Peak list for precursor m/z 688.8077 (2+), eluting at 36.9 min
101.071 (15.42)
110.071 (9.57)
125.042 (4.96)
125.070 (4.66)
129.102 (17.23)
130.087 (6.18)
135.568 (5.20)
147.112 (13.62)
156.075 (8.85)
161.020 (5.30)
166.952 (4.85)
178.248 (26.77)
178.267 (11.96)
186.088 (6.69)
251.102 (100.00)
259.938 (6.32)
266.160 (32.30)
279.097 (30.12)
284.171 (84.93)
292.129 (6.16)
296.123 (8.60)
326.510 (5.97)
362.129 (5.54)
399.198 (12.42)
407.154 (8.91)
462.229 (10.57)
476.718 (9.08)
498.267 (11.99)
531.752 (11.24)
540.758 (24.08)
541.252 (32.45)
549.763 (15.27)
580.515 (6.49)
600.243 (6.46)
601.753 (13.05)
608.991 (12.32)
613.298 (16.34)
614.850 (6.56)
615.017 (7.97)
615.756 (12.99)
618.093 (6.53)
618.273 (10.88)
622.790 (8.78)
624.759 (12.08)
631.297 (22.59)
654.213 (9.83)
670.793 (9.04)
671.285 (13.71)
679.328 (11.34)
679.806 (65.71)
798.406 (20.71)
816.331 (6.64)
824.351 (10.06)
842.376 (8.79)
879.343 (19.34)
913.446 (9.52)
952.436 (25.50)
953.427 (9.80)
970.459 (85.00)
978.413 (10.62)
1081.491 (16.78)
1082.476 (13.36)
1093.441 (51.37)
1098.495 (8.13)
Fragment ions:
m/z 251.102: a2+
m/z 970.459: y9+
m/z 284.171: y2+
m/z 679.806: precursor-H2O++
m/z 1093.441: b10+
m/z 541.252: y10-NH3++
m/z 266.160: y2-H2O+
m/z 279.097: b2+
m/z 952.436: y9-H2O+
m/z 540.758: y10-H2O++
m/z 631.297: y11++
m/z 798.406: y7+
m/z 879.343: b8+
m/z 129.102: y1-H2O+
m/z 1081.491: y10-NH3+
m/z 613.298: y5+
m/z 101.071: Imm-Q
m/z 549.763: y10++
m/z 147.112: y1+
m/z 615.756: b11++
m/z 399.198: y3+
m/z 498.267: y4+
m/z 978.413: b9+
m/z 953.427: y9-NH3+
m/z 110.071: Imm-H
m/z 913.446: y8+
m/z 407.154: b3+
m/z 622.790: y11-NH3++
m/z 186.088: int. QG
m/z 130.087: y1-NH3+
m/z 292.129: int. YQ
Likeliest peptide: DYQGDGKDVDHK
Estimated confidence: near certain
Modified residues: none; Formula: C57H85N17O23; Calculated mass: 1375.6004 Da; Error: +0.3 ppm; Bond coverage: 10 of 11; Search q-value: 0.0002; Order taken from the database: G6-K7

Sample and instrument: Recorded for this sample: organism: Saccharomyces cerevisiae. Digestion: trypsin. MS/MS fragmentation: HCD.